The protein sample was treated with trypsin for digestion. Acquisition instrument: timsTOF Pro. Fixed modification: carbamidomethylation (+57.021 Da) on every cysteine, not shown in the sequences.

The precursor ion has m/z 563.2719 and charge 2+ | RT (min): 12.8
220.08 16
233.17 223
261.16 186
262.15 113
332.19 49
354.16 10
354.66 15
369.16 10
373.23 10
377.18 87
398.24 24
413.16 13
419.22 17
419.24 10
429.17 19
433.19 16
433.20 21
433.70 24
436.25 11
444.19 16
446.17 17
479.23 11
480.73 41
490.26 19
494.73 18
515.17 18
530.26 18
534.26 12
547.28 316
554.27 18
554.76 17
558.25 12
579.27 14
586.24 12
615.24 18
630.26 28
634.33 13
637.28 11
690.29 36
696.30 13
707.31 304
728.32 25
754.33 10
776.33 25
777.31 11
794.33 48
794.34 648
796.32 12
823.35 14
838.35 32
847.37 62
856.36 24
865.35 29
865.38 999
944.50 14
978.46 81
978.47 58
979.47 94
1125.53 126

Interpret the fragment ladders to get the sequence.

The 2+ precursor ion, m/z 563.2719, has neutral mass 1124.529 Da.

Series: y; read from: C-terminus; start: water plus a proton (19.018):
y2 262.15: +243.13 = possibly D + K, or R + S
y3 377.18: +115.03 = D
y4 490.26: +113.08 = L/I
y5 547.28: +57.02 = G
y6 707.31: +160.03 = C(+57.02)
y7 794.34: +87.03 = S
y8 865.38: +71.04 = A
y9 978.46: +113.08 = L/I
MH+ exceeds the last y ion by 147.08, corresponding to F

Starting from a proton (1.007), the b series reads from the N-terminus:
b2 261.16: +260.15 = possibly F + L/I
b3 332.19: +71.03 = A
b4 419.22: +87.03 = S

The steps fix FLASCGLD<243.13>, where a mass stands for residues that they leave open. Read L as L or I.

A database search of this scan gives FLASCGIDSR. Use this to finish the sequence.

The gap of 243.13 is SR, calculated 243.133.
Its calculated mass is 1124.528 Da, and the precursor gives 1124.529.

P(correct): 99%
Peak identities: 865.38 y8, 794.34 y7, 547.28 y5, 707.31 y6, 233.17 a2, 261.16 b2, 1125.53 prec, 262.15 y2, 979.47 y9 M+1, 377.18 y3, 978.46 y9, 847.37 y8-H2O, 332.19 b3, 480.73 y9-H2O++, 690.29 y6-NH3, 776.33 y7-H2O, 490.26 y4, 554.27 prec-H2O++, 530.26 y5-NH3, 419.22 b4, 554.76 prec-NH3++, 446.17 CGID internal, 777.31 y7-NH3, 354.16 y6++